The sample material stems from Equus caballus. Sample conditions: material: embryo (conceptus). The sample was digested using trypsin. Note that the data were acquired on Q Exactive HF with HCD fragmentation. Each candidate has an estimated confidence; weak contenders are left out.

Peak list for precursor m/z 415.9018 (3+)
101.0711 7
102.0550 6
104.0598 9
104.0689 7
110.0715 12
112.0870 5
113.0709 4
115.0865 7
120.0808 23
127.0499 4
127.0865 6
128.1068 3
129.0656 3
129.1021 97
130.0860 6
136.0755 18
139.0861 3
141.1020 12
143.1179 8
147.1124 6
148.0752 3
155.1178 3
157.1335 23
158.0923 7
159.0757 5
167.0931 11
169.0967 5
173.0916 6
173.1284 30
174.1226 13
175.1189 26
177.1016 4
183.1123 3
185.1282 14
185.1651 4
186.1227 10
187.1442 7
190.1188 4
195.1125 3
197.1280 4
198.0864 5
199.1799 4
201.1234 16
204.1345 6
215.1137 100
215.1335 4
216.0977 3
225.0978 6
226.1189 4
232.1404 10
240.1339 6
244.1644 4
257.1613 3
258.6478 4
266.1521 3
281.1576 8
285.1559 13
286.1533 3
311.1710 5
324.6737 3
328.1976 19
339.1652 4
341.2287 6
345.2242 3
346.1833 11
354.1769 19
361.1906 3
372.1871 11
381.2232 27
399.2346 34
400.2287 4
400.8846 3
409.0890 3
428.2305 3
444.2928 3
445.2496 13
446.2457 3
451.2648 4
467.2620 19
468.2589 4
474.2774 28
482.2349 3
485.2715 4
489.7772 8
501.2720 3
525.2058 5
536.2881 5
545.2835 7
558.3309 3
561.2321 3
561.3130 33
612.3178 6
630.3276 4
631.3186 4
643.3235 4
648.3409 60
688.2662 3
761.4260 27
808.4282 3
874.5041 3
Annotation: 175.1189 -> y1 +R | 648.3409 -> y5 | 324.6737 -> y5 2+ | 761.4260 -> y6 +I | 381.2232 -> y6 2+ | 874.5041 -> y7 +I | 186.1227 -> b2 +KG | 372.1871 -> b3 +E[Carbamidomethyl] | 485.2715 -> b4 +I | 536.2881 -> b9 2+ | 158.0923 -> y1-NH3 | 630.3276 -> y5-H2O | 631.3186 -> y5-NH3 | 169.0967 -> b2-NH3 | 354.1769 -> b3-H2O | 467.2620 -> b4-H2O | 112.0870 -> imm(R-NH3)
Proposed sequence: KGE[Carbamidomethyl]IIVSWTR - 0.60; [Carbamidomethyl]-KGEIIVSWTR - 0.25
The peaks do not settle the modification site.
Protein: CASP8-associated protein 2 (CASP8AP2, A0A3Q2GVI4)
Position in protein: 2053-2062
Protein's organism: Equus caballus
Precursor neutral mass: 1244.684 Da